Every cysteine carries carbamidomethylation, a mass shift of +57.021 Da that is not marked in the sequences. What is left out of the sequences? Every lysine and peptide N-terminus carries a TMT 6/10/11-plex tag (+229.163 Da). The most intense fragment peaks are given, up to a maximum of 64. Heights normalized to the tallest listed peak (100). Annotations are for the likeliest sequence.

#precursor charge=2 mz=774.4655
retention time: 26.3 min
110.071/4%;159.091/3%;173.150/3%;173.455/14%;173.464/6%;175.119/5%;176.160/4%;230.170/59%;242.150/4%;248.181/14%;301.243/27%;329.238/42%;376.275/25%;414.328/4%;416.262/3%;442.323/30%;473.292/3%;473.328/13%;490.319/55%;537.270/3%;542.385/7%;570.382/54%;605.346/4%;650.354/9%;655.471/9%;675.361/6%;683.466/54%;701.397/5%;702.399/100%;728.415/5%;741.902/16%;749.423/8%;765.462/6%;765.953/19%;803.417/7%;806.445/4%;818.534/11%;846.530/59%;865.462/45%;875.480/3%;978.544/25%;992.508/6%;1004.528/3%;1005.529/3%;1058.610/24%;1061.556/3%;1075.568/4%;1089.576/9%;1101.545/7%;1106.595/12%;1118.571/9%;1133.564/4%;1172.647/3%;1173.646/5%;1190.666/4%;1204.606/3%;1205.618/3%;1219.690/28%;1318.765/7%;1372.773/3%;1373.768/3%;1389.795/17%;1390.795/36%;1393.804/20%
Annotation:
376.275 → y1
490.319 → y2
605.346 → y3
702.399 → y4
865.462 → y5
978.544 → y6
1106.595 → y7
1219.690 → y8
329.238 → b1
442.323 → b2
570.382 → b3
683.466 → b4
846.530 → b5
1058.610 → b7
1172.647 → b8
473.292 → y2-NH3
1089.576 → y7-NH3
301.243 → a1
414.328 → a2
542.385 → a3
655.471 → a4
818.534 → a5
765.462 → prec-H2O++
765.953 → prec-NH3++
242.150 → int(LQ)
230.170 → whole tag
Sequence: VLQLYPN(deam)NK - firm, 99%
Formula: C66[13C]8H120N14[15N]2O19
Backbone bonds with an ion: 8 of 8
Protein match: Peptidyl-prolyl cis-trans isomerase FKBP4 (FKBP4, Q02790)
Position in protein: 379-387
Protein's organism: Homo sapiens
Observed mass: 1546.916 Da
Residues whose order the peaks leave open: none

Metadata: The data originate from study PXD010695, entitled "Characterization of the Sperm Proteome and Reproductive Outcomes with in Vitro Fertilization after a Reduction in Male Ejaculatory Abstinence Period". Organism(s): Homo sapiens. Sample conditions: material: sperm from semen; clinical group: normal. Digestion enzyme: trypsin. Mass spectrometer Orbitrap Fusion, fragmentation HCD.